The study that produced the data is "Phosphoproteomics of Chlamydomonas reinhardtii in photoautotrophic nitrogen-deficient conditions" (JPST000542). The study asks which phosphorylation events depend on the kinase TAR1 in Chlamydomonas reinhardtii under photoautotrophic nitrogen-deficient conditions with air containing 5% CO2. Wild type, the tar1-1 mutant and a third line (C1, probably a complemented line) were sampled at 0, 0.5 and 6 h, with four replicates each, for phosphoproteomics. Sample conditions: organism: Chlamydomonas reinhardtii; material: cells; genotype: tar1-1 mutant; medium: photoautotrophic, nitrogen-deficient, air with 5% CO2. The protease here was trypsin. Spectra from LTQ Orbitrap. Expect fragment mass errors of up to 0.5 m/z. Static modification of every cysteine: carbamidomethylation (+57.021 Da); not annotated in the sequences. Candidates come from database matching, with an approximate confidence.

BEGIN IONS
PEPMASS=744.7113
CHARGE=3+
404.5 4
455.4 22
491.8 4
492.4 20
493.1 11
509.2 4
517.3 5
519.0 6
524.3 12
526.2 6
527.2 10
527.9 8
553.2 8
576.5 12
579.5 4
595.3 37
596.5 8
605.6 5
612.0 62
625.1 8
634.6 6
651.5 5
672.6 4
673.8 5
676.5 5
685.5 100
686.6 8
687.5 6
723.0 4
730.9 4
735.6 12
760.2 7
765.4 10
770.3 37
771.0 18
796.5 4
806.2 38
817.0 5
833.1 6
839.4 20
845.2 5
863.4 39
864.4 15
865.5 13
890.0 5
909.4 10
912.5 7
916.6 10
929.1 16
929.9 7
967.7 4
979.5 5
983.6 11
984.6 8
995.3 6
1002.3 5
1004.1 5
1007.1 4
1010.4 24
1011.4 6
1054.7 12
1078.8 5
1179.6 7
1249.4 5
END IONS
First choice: AAS[+79.9663]QLAAGLM[+15.9949]PAAPQQLQLTR
Confidence in the match: 90%
Formula: C92H159N28O32PS
Precursor error: -0.6 ppm
Bonds covered: 7 of 20
Measured neutral mass: 2231.112 Da
Order not fixed by the main ion series: A1-A6, G8-L9, P11-A12, P14-L17, Q18-R21
Identified fragments:
mz,ion
517.3,y4
983.6,y8
492.4,y8²⁺
1054.7,y9
527.9,y9²⁺
612.0,y11²⁺
685.5,y12²⁺
770.3,y14²⁺
806.2,y15²⁺
863.4,b9
1010.4,b10
1249.4,b13
524.3,b6-H3PO4
595.3,b7-H3PO4
765.4,b9-H3PO4
912.5,b10-H3PO4
576.5,b13-H3PO4²⁺
625.1,b14-H3PO4²⁺ or b13²⁺
596.5,b7-H3PO4 isotope
864.4,b9 isotope
984.6,y8 isotope
1011.4,b10 isotope